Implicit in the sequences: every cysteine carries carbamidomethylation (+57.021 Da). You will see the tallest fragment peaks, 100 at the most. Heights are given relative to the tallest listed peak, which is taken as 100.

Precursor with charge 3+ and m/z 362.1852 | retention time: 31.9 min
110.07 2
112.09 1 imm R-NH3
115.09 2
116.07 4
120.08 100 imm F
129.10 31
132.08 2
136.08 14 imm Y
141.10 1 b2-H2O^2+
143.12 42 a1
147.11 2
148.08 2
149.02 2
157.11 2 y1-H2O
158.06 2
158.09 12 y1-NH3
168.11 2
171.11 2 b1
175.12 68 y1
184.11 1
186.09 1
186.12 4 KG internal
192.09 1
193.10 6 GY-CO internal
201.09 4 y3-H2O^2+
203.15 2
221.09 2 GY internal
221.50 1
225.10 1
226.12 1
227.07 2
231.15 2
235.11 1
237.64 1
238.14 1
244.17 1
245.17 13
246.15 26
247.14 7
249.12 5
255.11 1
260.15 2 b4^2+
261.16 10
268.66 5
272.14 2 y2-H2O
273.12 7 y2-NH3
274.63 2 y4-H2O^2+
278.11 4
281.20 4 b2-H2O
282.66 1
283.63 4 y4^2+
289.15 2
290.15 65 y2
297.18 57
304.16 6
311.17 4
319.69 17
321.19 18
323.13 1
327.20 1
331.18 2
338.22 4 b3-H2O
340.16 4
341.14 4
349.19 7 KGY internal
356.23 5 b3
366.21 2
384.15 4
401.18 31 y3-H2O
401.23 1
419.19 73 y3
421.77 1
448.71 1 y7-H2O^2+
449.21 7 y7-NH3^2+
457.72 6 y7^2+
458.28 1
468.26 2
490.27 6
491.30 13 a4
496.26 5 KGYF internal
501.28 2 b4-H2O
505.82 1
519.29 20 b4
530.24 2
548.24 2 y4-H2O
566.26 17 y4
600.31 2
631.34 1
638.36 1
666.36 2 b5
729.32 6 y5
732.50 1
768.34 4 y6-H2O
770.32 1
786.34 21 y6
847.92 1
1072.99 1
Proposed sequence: [+42.0106]-KKGYFEDR (98%)
Mods: acetylation on the N-terminus; Precursor error: -1.0 ppm; Intensity explained: 67%; Protein: Glutamine synthetase (GLUL, P15104); Location: 333-340; Protein's organism: Homo sapiens; Precursor neutral mass: 1083.534 Da

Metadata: Biological source: Homo sapiens. Note that fragmentation was by HCD.